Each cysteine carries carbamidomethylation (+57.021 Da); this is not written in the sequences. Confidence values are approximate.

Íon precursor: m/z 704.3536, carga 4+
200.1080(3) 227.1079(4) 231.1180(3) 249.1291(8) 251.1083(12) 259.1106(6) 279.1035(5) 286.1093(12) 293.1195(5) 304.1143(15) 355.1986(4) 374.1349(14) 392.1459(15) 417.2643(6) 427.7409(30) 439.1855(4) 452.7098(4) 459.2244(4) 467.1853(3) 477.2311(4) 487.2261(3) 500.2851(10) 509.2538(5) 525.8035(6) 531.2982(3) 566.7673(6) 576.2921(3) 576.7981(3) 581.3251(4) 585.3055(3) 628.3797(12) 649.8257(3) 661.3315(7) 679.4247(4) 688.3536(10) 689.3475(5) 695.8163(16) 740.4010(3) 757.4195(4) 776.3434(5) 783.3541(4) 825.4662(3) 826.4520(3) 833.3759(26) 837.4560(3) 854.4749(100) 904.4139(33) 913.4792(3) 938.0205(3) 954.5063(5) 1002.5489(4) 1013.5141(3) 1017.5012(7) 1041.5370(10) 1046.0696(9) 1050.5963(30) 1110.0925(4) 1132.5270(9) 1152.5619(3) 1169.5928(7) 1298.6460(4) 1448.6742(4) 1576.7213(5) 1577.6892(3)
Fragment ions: 500.2851 = y4, 628.3797 = y5 +K, 757.4195 = y6 +E, 854.4749 = y7 +P, 427.7409 = y7 2+, 1050.5963 = y9 +PV, 525.8035 = y9 2+, 938.0205 = y17 2+, 1002.5489 = y18 2+ +E, 1046.0696 = y19 2+ +S, 1110.0925 = y20 2+ +Q, 740.4010 = y20 3+, 304.1143 = b3 +TSD, 467.1853 = b4 +Y, 783.3541 = b14 2+, 837.4560 = y7-NH3, 581.3251 = y10-NH3 2+, 439.1855 = a4, 355.1986 = internal-PEK
ID: TSDYEQSETSRPALAQPVPEKPVER [99%]
Calculated monoisotopic mass: 2813.3832 Da | Mass error: +0.8 ppm | Intensity explained: 45% | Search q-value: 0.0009 | Organism: Bos taurus | Order not fixed by the main ion series: T1-D3, T9-L14, A15-Q16, P17-V18, P22-R25

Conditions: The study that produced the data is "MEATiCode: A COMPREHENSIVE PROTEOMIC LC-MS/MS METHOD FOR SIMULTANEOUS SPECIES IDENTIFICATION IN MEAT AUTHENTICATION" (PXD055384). Sample details: extract: ammonium bicarbonate protein extract, tryptic digest. enzyme=trypsin. Instrument = Q Exactive; fragmentation = HCD.